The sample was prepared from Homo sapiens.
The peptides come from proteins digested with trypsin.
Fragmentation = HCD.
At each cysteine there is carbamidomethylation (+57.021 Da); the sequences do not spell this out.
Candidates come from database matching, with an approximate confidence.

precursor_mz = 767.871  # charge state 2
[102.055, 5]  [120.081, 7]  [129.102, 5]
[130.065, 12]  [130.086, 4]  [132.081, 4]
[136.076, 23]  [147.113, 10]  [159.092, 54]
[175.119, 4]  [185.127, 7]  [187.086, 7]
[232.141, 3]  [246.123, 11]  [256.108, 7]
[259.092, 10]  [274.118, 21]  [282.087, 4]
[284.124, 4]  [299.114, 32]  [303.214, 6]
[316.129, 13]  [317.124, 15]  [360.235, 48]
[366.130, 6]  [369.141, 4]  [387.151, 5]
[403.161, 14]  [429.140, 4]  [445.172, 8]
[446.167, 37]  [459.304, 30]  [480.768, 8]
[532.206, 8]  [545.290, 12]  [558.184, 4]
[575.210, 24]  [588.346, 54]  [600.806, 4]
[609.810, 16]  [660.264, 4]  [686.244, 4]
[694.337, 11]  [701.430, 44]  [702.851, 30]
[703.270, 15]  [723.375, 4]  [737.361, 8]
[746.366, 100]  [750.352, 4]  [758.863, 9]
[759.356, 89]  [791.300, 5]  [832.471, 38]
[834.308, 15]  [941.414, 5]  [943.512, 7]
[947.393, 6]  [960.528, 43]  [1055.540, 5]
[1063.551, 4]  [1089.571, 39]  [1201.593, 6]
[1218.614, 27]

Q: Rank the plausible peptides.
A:
1. [Carbamyl]-SWEEQMIEVGRK (near certain, 99%)

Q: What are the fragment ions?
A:
102.055 imm E
129.102 y(1)-H2O
130.086 y(1)-NH3
147.113 y(1)
159.092 imm W
259.092 internal EE
299.114 b(2)-H2O
303.214 y(2)
316.129 internal WE
317.124 b(2)
360.235 y(3)
369.141 internal EEQ-H2O
387.151 internal EEQ
445.172 internal WEE
446.167 b(3)
459.304 y(4)
480.768 y(8)^2
545.290 y(9)^2
575.210 b(4)
588.346 y(5)
600.806 y(10)-H2O^2
609.810 y(10)^2
686.244 b(5)-NH3
694.337 y(11)-NH3^2
701.430 y(6)
702.851 y(11)^2
703.270 b(5)
758.863 p-H2O^2
759.356 p-NH3^2
832.471 y(7)
834.308 b(6)
947.393 b(7)
960.528 y(8)
1089.571 y(9)
1201.593 y(10)-NH3
1218.614 y(10)

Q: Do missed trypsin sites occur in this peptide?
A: 1; cleavage was missed after R11.

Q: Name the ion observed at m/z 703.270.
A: m/z 703.270 represents b(5), namely the first 5 residues (SWEEQ), charge 1+.

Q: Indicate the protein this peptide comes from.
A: Transcription factor A, mitochondrial (TFAM, Q00059), residues 217 to 228.

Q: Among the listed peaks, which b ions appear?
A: b2, b3, b4, b5, b6 and b7.